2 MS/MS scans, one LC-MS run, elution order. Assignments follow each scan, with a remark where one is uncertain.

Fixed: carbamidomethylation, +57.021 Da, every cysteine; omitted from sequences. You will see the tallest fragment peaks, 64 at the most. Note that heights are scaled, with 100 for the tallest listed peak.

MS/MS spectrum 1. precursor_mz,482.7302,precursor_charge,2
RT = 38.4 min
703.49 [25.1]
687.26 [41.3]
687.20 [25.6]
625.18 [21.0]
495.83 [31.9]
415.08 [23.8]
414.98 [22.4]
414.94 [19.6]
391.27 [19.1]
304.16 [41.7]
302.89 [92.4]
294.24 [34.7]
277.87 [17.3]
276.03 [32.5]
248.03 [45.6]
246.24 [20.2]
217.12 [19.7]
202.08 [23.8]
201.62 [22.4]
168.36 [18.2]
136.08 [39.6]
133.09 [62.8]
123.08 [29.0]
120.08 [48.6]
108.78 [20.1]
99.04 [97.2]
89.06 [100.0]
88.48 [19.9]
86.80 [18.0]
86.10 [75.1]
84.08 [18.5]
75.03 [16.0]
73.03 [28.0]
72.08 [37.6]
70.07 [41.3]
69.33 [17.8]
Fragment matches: none made
Candidates: no reliable match

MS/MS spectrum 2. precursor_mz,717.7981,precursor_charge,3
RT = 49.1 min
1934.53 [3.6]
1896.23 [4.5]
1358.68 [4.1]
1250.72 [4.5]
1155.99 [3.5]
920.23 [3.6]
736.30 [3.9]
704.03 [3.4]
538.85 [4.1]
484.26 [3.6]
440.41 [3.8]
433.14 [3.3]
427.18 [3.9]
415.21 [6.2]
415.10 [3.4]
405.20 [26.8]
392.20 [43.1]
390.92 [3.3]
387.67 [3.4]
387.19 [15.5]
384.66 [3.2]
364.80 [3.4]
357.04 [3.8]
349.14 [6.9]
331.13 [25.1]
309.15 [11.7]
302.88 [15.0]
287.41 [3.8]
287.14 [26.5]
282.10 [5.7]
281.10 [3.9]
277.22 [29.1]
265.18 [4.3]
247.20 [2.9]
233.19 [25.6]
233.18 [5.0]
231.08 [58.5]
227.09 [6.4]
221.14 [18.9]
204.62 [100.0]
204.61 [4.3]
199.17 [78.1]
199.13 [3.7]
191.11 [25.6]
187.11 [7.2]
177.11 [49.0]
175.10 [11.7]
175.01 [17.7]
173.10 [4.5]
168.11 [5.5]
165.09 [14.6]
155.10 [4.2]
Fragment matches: none made
Candidates: none found

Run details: The sample analysed here came from Mus musculus. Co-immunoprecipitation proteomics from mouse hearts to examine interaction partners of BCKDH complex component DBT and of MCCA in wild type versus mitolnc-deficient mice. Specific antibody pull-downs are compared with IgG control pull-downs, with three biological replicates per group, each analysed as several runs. Recorded for this sample: treatment: anti-MCCA antibody pull-down. Digestion enzyme: trypsin. Fragmentation: HCD; instrument: Q Exactive.